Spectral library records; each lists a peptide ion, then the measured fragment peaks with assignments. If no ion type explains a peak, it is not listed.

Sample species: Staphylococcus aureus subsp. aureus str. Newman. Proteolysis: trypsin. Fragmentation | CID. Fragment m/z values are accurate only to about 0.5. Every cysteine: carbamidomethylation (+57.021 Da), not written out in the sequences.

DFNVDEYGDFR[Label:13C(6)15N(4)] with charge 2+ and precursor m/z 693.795
235.2 8 a2
263.1 6 b2
332.2 11 y2
377.1 16 b3
447.3 4 y3
448.2 9 a4
476.2 19 b4
504.3 20 y4
562.8 10 y9++
591.4 4 b5
667.4 26 y5
684.6 14 precursor-H2O++
703.4 4 b6-NH3
720.3 7 b6
796.4 17 y6
866.3 10 b7-NH3
883.3 15 b7
893.4 6 y7-H2O
911.4 100 y7
1010.5 21 y8
1055.4 5 b9
1124.6 18 y9
Chance of being right: 99%

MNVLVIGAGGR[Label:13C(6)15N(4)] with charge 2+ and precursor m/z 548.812
242.2 5 y2
246.1 19 b2
299.2 13 y3
327.3 5 b3-H2O
345.2 36 b3
370.2 17 y4
409.3 4 y5-H2O
427.3 68 y5
430.3 6 a4
441.3 7 b4-NH3
458.3 26 b4
539.6 38 precursor-H2O++
540.4 100 y6
557.4 14 b5
639.5 65 y7
640.5 5 y7 iso1
653.4 27 b6-NH3
670.5 37 b6
727.4 12 b7
752.6 67 y8
781.5 4 b8-NH3
798.6 13 b8
851.6 28 y9
855.6 4 b9
912.5 4 b10
Chance of being right: 99%